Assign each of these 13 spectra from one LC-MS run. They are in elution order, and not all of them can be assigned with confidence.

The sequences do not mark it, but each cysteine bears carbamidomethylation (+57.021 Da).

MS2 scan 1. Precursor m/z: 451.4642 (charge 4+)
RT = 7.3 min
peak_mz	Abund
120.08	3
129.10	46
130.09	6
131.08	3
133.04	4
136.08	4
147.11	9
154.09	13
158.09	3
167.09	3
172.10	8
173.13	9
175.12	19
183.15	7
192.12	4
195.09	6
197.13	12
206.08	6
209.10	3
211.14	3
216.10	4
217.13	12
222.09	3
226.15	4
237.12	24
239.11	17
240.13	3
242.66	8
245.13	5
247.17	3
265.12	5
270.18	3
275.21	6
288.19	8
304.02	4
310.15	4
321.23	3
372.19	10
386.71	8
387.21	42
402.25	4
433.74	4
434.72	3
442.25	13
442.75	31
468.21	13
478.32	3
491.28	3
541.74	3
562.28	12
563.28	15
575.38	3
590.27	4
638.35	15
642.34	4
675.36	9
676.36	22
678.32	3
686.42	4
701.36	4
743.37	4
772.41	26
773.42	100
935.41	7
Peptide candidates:
1. THAGEKPFPCNECKK (confidence 90%)
Modifications: only the fixed ones
Chemical formula: C76H119N23O24S2
Calculated mass: 1801.8240 Da
Bond coverage: 8 of 14
Residues the ladder does not order: T1-H2, G4-K6, P9-C10, N11-C13
Fragment ions: 147.11: y1, 275.21: y2, 678.32: y5, 935.41: y7, 468.21: y7^2, 541.74: y8^2, 590.27: y9^2, 239.11: b2, 310.15: b3, 434.72: b8^2, 129.10: y1-H2O, 130.09: y1-NH3, 120.08: imm. F, 133.04: imm. C(cam)

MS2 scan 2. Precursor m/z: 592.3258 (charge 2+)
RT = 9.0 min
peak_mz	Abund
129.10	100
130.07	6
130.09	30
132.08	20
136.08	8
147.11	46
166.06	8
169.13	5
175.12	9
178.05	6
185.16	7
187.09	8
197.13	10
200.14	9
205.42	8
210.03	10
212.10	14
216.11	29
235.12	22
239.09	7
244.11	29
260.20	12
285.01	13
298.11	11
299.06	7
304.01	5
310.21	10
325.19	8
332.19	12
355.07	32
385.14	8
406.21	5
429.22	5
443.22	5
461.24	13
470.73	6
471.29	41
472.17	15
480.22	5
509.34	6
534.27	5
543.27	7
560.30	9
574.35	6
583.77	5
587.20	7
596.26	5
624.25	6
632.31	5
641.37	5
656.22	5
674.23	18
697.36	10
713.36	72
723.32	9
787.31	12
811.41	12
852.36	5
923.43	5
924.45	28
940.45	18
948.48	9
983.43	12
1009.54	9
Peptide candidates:
1. VLNRDDPNIK (confidence 90%)
Modifications: none
Chemical formula: C50H86N16O17
Calculated mass: 1182.6357 Da
Bond coverage: 3 of 9
Residues the ladder does not order: V1-D6, P7-N8
Fragment ions: 147.11: y1, 260.20: y2, 471.29: y4, 713.36: b6, 924.45: b8, 129.10: y1-H2O, 130.09: y1-NH3, 185.16: a2, 325.19: internal PNI

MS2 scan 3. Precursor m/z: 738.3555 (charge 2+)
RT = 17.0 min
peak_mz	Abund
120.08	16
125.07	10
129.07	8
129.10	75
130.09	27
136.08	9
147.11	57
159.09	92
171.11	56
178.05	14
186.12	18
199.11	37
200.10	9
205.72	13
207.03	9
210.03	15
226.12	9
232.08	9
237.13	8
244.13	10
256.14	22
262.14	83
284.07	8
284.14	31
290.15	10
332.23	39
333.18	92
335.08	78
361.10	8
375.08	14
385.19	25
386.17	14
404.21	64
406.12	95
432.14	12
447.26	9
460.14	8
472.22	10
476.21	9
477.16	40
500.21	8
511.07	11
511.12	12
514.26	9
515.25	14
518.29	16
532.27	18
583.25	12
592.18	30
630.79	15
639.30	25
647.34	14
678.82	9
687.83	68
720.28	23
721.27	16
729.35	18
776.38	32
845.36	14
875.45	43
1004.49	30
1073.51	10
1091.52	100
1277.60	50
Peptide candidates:
1. TPWSEVEEADGKK (confidence 99%)
Modifications: none
Chemical formula: C64H98N16O24
Calculated mass: 1474.6940 Da
Bond coverage: 11 of 12
Residues the ladder does not order: G11-K12
Fragment ions: 147.11: y1, 332.23: y3, 447.26: y4, 518.29: y5, 647.34: y6, 776.38: y7, 875.45: y8, 1004.49: y9, 1091.52: y10, 1277.60: y11, 639.30: y11^2, 687.83: y12^2, 199.11: b2, 385.19: b3, 472.22: b4, 129.10: y1-H2O, 130.09: y1-NH3, 1073.51: y10-H2O, 630.79: y11-NH3^2, 678.82: y12-H2O^2, 583.25: b5-H2O, 171.11: a2, 729.35: parent-H2O^2, 186.12: internal GK, 256.14: internal PW-CO, 284.14: internal PW, 500.21: internal PWSE, 159.09: imm. W

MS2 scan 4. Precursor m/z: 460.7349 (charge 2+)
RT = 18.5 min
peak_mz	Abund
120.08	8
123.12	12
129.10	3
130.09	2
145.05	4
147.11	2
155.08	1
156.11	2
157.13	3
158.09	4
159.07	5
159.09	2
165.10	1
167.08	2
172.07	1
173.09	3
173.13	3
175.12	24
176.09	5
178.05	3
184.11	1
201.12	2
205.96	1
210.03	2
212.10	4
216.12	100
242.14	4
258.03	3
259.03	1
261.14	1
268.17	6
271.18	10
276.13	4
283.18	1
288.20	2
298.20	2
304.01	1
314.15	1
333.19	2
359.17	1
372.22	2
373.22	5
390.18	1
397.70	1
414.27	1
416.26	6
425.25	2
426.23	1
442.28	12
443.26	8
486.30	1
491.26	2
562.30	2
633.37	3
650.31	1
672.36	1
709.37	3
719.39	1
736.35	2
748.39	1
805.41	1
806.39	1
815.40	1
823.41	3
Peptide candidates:
1. PNFAGTWK (confidence 90%)
Modifications: none
Chemical formula: C44H61N11O11
Calculated mass: 919.4552 Da
Bond coverage: 6 of 7
Residues the ladder does not order: G5-T6
Fragment ions: 147.11: y1, 333.19: y2, 491.26: y4, 562.30: y5, 709.37: y6, 823.41: y7, 212.10: b2, 359.17: b3, 129.10: y1-H2O, 130.09: y1-NH3, 805.41: y7-H2O, 806.39: y7-NH3, 184.11: a2, 120.08: imm. F, 159.09: imm. W

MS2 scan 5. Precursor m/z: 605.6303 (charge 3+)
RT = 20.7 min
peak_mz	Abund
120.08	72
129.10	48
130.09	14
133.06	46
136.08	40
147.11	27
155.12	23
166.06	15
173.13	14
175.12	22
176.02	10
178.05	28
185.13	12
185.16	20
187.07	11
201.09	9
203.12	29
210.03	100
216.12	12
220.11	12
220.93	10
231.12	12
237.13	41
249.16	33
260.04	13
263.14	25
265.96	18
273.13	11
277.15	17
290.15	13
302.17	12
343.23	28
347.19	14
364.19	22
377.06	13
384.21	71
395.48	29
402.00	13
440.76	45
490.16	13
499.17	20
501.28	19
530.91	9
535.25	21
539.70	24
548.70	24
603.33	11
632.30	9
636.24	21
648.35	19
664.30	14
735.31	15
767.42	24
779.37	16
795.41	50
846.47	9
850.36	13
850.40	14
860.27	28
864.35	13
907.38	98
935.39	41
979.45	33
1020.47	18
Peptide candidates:
1. RKTDFFIGGEEGMAEK (confidence 99%)
Modifications: none
Chemical formula: C79H123N21O26S
Calculated mass: 1813.8669 Da
Bond coverage: 9 of 15
Residues the ladder does not order: R1-D4, G9-E10, G12-M13, A14-E15
Fragment ions: 147.11: y1, 347.19: y3, 535.25: y5, 664.30: y6, 850.36: y8, 907.38: y9, 1020.47: y10, 501.28: b4, 648.35: b5, 795.41: b6, 129.10: y1-H2O, 130.09: y1-NH3, 632.30: b11-NH3^2, 767.42: a6, 120.08: imm. F

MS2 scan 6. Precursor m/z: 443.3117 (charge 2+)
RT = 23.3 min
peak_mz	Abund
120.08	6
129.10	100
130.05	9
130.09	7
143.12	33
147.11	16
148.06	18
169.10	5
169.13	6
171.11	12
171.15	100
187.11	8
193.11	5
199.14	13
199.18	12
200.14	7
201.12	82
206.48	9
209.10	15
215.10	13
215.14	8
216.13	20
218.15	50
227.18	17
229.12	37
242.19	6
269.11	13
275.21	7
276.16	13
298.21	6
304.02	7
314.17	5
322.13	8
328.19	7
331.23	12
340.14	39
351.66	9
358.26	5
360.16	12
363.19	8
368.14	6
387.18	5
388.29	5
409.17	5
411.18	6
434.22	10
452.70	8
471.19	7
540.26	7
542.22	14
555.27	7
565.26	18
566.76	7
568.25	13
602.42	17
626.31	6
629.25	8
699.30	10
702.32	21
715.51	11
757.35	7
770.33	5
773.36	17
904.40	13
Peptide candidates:
1. GLLTILKK (confidence 90%)
Modifications: none
Chemical formula: C42H80N10O10
Calculated mass: 884.6059 Da
Bond coverage: 5 of 7
Residues the ladder does not order: G1-L2, T4-I5
Fragment ions: 147.11: y1, 275.21: y2, 388.29: y3, 602.42: y5, 715.51: y6, 358.26: y6^2, 171.11: b2, 129.10: y1-H2O, 130.09: y1-NH3, 143.12: a2

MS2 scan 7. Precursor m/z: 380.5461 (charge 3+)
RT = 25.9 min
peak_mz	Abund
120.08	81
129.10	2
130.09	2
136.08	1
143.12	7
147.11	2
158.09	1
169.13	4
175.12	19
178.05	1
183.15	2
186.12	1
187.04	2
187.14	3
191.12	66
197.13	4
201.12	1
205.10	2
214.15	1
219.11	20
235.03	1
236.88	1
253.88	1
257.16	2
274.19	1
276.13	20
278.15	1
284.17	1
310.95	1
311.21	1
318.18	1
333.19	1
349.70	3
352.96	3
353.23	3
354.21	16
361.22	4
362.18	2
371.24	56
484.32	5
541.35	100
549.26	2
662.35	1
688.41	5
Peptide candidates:
1. LLDLHQSWK (confidence 55%)
Fragment ions: 147.11: y1, 333.19: y2, 129.10: y1-H2O, 130.09: y1-NH3

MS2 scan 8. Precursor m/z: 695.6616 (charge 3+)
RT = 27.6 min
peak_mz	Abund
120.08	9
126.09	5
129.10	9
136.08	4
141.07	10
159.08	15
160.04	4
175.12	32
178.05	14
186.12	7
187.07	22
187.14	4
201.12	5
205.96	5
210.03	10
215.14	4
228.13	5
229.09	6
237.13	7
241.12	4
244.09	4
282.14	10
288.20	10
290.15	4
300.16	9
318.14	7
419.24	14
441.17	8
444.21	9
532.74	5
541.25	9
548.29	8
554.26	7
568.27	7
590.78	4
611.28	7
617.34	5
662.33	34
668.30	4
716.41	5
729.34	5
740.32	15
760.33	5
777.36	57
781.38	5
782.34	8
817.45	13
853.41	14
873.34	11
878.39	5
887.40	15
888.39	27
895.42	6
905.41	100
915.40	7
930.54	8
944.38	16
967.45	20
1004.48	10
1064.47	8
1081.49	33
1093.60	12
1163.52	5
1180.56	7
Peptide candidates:
1. GEISSHELNNVQDNEMLR (confidence 99%)
Modifications: none
Chemical formula: C84H137N27O33S
Calculated mass: 2083.9593 Da
Bond coverage: 14 of 17
Residues the ladder does not order: G1-E2, S4-H6
Fragment ions: 175.12: y1, 288.20: y2, 419.24: y3, 548.29: y4, 662.33: y5, 777.36: y6, 905.41: y7, 1004.48: y8, 187.07: b2, 300.16: b3, 611.28: b6, 740.32: b7, 853.41: b8, 967.45: b9, 1081.49: b10, 541.25: b10^2, 1180.56: b11, 590.78: b11^2, 760.33: y6-NH3, 887.40: y7-H2O, 888.39: y7-NH3, 444.21: y7-H2O^2, 729.34: y12-NH3^2, 282.14: b3-H2O, 1064.47: b10-NH3, 532.74: b10-NH3^2, 159.08: a2, 201.12: internal IS, 228.13: internal LN, 229.09: internal NN, 244.09: internal QD, 441.17: internal SSHE

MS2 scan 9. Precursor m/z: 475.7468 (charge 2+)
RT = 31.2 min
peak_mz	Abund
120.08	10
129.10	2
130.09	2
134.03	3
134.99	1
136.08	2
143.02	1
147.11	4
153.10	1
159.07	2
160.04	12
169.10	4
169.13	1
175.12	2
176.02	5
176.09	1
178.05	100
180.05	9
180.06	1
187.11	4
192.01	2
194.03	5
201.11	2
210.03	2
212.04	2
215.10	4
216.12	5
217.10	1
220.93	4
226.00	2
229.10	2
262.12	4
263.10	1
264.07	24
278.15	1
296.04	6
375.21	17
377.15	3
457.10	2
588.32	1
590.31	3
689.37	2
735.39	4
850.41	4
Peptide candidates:
1. VDFNVPMK picked at isotope +1 (confidence 90%)
Modifications: none
Chemical formula: C43H68N10O12S
Calculated mass: 948.4739 Da
Bond coverage: 6 of 7
Residues the ladder does not order: N4-V5
Fragment ions: 147.11: y1, 278.15: y2, 375.21: y3, 588.32: y5, 735.39: y6, 850.41: y7, 215.10: b2, 129.10: y1-H2O, 130.09: y1-NH3, 187.11: a2, 120.08: imm. F

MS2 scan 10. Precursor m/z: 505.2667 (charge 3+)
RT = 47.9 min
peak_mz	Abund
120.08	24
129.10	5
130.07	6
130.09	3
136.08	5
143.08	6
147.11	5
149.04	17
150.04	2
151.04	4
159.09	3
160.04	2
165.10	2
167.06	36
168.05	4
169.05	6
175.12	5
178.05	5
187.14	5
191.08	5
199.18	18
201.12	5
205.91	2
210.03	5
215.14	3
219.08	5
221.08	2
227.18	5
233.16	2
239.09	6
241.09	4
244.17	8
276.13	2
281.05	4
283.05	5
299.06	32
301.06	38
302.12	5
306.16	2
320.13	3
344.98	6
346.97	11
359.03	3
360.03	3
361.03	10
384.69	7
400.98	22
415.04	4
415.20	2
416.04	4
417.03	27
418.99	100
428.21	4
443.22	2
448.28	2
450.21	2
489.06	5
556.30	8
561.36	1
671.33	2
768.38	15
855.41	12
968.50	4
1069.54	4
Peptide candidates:
1. LLSMTLSPDLHMR (confidence 99%)
Modifications: none
Chemical formula: C65H112N18O19S2
Calculated mass: 1512.7793 Da
Bond coverage: 10 of 12
Residues the ladder does not order: S3-M4
Fragment ions: 175.12: y1, 306.16: y2, 443.22: y3, 556.30: y4, 671.33: y5, 768.38: y6, 384.69: y6^2, 855.41: y7, 428.21: y7^2, 968.50: y8, 1069.54: y9, 227.18: b2, 199.18: a2

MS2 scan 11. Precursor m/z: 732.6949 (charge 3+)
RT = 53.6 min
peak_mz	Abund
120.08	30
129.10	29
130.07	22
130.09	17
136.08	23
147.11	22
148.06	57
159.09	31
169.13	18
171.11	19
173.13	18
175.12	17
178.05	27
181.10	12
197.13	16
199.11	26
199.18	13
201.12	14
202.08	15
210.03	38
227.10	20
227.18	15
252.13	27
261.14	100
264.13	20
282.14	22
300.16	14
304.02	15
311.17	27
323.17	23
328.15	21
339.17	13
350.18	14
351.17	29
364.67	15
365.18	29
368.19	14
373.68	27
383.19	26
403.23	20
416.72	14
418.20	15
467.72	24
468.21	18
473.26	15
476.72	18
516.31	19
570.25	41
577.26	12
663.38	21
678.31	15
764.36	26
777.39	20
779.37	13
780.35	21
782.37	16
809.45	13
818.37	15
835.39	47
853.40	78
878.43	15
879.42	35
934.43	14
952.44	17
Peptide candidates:
1. QPAAPETSAPVNSGDPTTTILE (confidence 60%)
Fragment ions: 148.06: y1, 261.14: y2, 368.19: b4, 782.37: b8, 853.40: b9, 350.18: b4-H2O, 351.17: b4-NH3, 577.26: b6-NH3, 678.31: b7-NH3, 764.36: b8-H2O, 835.39: b9-H2O, 282.14: internal PTT-H2O, 300.16: internal PTT, 311.17: internal PVN, 328.15: internal PET, 570.25: internal PVNSGD

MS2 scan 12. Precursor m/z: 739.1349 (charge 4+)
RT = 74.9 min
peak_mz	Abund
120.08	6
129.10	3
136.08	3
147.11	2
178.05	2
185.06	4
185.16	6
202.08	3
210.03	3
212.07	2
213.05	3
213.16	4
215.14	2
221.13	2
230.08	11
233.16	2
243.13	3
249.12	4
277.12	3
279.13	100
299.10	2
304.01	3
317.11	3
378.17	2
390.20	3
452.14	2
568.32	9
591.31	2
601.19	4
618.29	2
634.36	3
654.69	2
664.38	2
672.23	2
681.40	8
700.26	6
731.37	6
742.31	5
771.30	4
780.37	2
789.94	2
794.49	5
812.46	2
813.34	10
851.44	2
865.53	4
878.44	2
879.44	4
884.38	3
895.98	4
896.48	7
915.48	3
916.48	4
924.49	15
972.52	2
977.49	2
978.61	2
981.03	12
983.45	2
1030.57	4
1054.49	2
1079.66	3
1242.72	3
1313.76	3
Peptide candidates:
1. DNSSTFELVLGPDQHAYTLALLGNHLK (confidence 99%)
Modifications: none
Chemical formula: C132H205N35O42
Calculated mass: 2952.4981 Da
Bond coverage: 16 of 26
Residues the ladder does not order: D1-N2, S4-L8, P12-D13, Q14-H15, G23-L26
Fragment ions: 147.11: y1, 568.32: y5, 681.40: y6, 794.49: y7, 865.53: y8, 978.61: y9, 1079.66: y10, 1242.72: y11, 1313.76: y12, 789.94: y14^2, 895.98: y16^2, 924.49: y17^2, 981.03: y18^2, 1030.57: y19^2, 230.08: b2, 317.11: b3, 129.10: y1-H2O, 664.38: y6-NH3, 915.48: y17-H2O^2, 972.52: y18-NH3^2, 212.07: b2-H2O, 213.05: b2-NH3, 299.10: b3-H2O, 202.08: a2, 378.17: internal TFE, 390.20: internal FEL, 120.08: imm. F, 136.08: imm. Y, 896.48: y16^2 M+1

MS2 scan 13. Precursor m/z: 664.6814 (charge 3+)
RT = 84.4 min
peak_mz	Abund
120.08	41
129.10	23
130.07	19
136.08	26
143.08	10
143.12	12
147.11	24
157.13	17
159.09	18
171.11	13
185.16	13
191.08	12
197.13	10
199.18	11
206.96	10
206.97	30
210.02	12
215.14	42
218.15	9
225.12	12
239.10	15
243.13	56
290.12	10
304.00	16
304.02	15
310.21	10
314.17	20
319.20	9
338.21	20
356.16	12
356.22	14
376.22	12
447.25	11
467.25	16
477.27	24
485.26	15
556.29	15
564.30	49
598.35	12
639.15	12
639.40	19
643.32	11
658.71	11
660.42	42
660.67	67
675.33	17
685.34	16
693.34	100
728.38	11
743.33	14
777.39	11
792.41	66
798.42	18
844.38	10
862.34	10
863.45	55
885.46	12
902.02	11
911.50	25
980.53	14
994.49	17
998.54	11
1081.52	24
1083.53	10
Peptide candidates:
1. ELLELEALSMAVESTGTAK (confidence 99%)
Modifications: none
Chemical formula: C85H146N20O32S
Calculated mass: 1991.0133 Da
Bond coverage: 16 of 18
Residues the ladder does not order: E1-L2, E6-A7
Fragment ions: 147.11: y1, 218.15: y2, 319.20: y3, 376.22: y4, 477.27: y5, 564.30: y6, 693.34: y7, 792.41: y8, 863.45: y9, 994.49: y10, 1081.52: y11, 243.13: b2, 356.22: b3, 485.26: b4, 598.35: b5, 798.42: b7, 998.54: b9, 129.10: y1-H2O, 675.33: y7-H2O, 225.12: b2-H2O, 338.21: b3-H2O, 467.25: b4-H2O, 980.53: b9-H2O, 215.14: a2, 143.12: internal AV-CO, 171.11: internal AV, 290.12: internal SMA, 314.17: internal LEA

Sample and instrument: Organism: Homo sapiens. Proteolysis: trypsin. MS/MS on Q Exactive HF, fragmentation by HCD.